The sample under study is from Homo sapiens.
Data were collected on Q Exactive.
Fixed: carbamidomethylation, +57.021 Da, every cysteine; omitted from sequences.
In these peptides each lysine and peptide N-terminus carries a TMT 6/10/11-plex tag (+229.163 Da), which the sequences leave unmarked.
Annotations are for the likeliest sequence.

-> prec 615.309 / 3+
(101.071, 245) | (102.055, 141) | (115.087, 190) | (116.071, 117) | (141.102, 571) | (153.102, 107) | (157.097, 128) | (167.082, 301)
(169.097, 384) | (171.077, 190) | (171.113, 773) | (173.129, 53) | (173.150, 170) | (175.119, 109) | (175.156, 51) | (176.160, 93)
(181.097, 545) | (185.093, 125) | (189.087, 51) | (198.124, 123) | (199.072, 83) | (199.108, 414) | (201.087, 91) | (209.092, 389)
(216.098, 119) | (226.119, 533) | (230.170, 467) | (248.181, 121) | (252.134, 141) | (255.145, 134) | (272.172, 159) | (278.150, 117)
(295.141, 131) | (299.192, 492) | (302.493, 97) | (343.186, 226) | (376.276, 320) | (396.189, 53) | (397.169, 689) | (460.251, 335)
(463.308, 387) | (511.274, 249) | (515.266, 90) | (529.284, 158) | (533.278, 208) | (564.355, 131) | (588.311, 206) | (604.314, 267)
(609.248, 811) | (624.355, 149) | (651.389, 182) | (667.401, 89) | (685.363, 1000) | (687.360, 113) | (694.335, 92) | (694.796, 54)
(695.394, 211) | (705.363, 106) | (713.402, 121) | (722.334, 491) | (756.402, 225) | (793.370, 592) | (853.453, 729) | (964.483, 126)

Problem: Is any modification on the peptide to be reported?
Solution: Yes, it carries phosphorylation on S1.

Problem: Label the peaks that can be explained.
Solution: y_1+ +R (175.119) | y_2+ +P (272.172) | y_4+ +ST (460.251) | y_5+ +Q (588.311) | y_6+ +P (685.363) | y_6++ (343.186) | y_7+ +A (756.402) | y_8+ +P (853.453) | b_1+ +S(+79.97) (397.169) | b_3+ +PD (609.248) | b_4+ +L (722.334) | b_5+ +A (793.370) | y_2-NH3+ (255.145) | b_3-H3PO4+ (511.274) | b_4-H3PO4+ (624.355) | b_5-H3PO4+ (695.394) | a_4+ (694.335) | Imm-Q (101.071) | tag ion (230.170)

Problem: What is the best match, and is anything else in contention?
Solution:
1) S(+79.97)PDLAPTPAPQSTPR, 0.99

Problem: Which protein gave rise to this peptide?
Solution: Eukaryotic translation initiation factor 2A (EIF2A, Q9BY44), residues 506 to 520.

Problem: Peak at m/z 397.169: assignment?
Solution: Assignment for m/z 397.169: b_1+, i.e. the first residue (S), charge 1+.